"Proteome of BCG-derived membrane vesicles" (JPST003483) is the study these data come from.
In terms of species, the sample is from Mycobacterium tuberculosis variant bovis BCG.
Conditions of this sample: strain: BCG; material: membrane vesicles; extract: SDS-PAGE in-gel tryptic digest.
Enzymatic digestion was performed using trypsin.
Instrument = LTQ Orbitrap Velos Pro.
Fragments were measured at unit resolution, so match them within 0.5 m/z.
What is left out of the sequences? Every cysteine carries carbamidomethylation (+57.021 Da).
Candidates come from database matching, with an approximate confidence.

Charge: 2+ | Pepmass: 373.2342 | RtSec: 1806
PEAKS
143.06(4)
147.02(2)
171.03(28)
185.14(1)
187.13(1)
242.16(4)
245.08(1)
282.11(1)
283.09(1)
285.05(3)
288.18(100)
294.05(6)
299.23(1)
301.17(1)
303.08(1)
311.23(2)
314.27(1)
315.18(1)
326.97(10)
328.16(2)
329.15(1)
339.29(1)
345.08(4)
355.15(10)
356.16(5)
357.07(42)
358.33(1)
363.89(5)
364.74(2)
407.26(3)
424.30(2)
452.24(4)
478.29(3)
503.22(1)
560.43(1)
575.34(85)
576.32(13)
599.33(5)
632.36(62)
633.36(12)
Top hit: IGPALFK, near certain
PTMs: none
Monoisotopic mass: 744.4534 Da
Intensity explained: 75%
Bond coverage: 6 of 6
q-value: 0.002
Taxon: Mycobacterium tuberculosis
Precursor neutral mass: 744.454 Da
Residues whose order the peaks leave open: none
Labelled peaks:
ion	m/z
y_1	147.02
y_2	294.05
y_3	407.26
y_4	478.29
y_5	575.34
y_5^2	288.18
y_6	632.36
b_2	171.03
b_5	452.24
b_6	599.33
a_2	143.06
y_5+i	576.32
y_6+i	633.36